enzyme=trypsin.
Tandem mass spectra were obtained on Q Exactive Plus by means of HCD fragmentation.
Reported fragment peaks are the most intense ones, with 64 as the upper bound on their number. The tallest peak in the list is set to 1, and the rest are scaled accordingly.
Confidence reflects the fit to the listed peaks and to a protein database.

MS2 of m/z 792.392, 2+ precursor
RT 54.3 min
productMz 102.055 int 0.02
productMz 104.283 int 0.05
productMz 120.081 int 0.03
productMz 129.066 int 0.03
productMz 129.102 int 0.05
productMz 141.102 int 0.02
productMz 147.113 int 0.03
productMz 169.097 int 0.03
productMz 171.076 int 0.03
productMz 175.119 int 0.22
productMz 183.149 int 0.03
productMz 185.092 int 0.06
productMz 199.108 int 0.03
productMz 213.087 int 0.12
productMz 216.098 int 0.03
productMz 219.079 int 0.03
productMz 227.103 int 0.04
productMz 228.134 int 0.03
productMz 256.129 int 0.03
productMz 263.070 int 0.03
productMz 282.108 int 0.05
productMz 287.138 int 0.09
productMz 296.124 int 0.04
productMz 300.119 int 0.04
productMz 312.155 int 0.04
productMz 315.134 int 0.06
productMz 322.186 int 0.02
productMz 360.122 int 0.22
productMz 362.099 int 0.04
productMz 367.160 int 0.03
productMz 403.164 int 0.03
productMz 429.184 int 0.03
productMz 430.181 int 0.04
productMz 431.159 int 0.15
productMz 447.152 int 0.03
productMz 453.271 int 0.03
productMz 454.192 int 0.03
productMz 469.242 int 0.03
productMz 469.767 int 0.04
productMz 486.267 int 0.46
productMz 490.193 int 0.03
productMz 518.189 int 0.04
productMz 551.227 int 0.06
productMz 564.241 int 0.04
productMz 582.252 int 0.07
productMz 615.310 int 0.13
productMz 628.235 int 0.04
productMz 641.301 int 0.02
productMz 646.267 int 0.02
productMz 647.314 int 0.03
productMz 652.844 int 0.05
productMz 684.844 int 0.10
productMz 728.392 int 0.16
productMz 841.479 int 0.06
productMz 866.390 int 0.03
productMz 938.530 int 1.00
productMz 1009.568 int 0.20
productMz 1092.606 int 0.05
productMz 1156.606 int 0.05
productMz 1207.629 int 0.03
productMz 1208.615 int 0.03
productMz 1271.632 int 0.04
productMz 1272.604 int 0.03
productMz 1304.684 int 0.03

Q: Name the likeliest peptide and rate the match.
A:
1. GASPDM(ox)APILEPVDR (0.99)

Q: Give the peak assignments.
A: immonium E (102.06) | b2 (129.07) | internal AP-CO (141.10) | internal AP (169.10) | y1 (175.12) | internal SP (185.09) | internal EP-CO (199.11) | internal PD (213.09) | b3 (216.10) | internal M(ox)A (219.08) | internal EP (227.10) | internal ASP (256.13) | internal DM(ox) (263.07) | internal SPD-H2O (282.11) | internal SPD (300.12) | internal PVD (312.16) | internal PDM(ox) (360.12) | internal PDM(ox)A (431.16) | internal SPDM(ox) (447.15) | internal PILE (453.27) | y4-NH3 (469.24) | y8^2 (469.77) | y4 (486.27) | b7-CH4SO (582.25) | y5 (615.31) | b7-H2O (628.24) | y12-CH4SO^2 (652.84) | y12^2 (684.84) | y6 (728.39) | y7 (841.48) | y8 (938.53) | y9 (1009.57) | y10-CH4SO (1092.61) | y10 (1156.61) | y11-CH4SO (1207.63) | y11 (1271.63) | y12-CH4SO (1304.68)

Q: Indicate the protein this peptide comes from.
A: Protein prune homolog 2 (PRUNE2, Q8WUY3), residues 2209 to 2223.

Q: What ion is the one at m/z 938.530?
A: The signal at m/z 938.530 is annotated y8: the last 8 residues (PILEPVDR), charge 1+.